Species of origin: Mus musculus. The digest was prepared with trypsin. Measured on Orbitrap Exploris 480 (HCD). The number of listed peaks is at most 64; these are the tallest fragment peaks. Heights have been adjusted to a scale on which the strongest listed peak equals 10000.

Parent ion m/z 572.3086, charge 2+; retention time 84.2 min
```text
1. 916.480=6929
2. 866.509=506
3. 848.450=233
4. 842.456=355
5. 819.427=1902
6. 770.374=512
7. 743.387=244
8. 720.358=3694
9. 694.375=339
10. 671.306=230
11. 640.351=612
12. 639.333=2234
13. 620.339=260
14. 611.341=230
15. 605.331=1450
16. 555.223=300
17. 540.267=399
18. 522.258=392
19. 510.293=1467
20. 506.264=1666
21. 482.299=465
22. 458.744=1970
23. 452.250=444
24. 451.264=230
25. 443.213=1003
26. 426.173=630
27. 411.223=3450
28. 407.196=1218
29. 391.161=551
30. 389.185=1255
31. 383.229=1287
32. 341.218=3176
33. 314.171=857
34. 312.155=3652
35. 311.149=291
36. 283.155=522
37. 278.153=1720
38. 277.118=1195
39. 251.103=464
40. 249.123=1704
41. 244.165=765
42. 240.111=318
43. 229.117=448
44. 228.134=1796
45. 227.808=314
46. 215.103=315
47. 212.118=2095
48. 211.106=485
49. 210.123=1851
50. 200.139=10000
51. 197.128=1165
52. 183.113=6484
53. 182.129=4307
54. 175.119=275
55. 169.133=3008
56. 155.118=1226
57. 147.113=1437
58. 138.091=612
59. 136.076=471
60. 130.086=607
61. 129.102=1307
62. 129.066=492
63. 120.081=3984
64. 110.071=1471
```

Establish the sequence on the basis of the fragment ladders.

Precursor m/z 572.3086 at 2+ works out to 1142.603 Da neutral mass.

y ladder, starting at 19.018 for water plus a proton, read from the C-terminus:
y1 147.113: +128.095 = K
y2 278.153: +131.040 = M
y3 407.196: +129.043 = E
y4 506.264: +99.068 = V
y5 605.331: +99.067 = V
y6 720.358: +115.027 = D
y7 819.427: +99.069 = V
y8 916.480: +97.053 = P
What remains between the final y ion and the whole peptide (MH+)? 227.13 = a gap, perhaps A + R, or L/I + N, or Q + V

Sequence with mass gaps: (227.13 Da)PVDVVEMK.

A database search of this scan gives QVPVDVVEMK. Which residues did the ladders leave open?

The gap of 227.13 is QV, calculated 227.127.
The whole peptide comes to 1142.601 Da, against 1142.603 measured.

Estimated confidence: firm
Assigned peaks:
mz,ion
129.102,y1-H2O
130.086,y1-NH3
147.113,y1
169.133,internal VP-CO
197.128,internal VP
200.139,a2
210.123,b2-H2O
211.106,b2-NH3
215.103,internal VD
228.134,b2
229.117,internal VE
278.153,y2
312.155,internal PVD
314.171,internal VDV
389.185,y3-H2O
407.196,y3
411.223,internal VPVD
443.213,internal DVVE
458.744,y8++
506.264,y4
510.293,internal PVDVV
522.258,b5-NH3
605.331,y5
620.339,b6-H2O
639.333,internal PVDVVE
720.358,y6
819.427,y7
848.450,b8-H2O
916.480,y8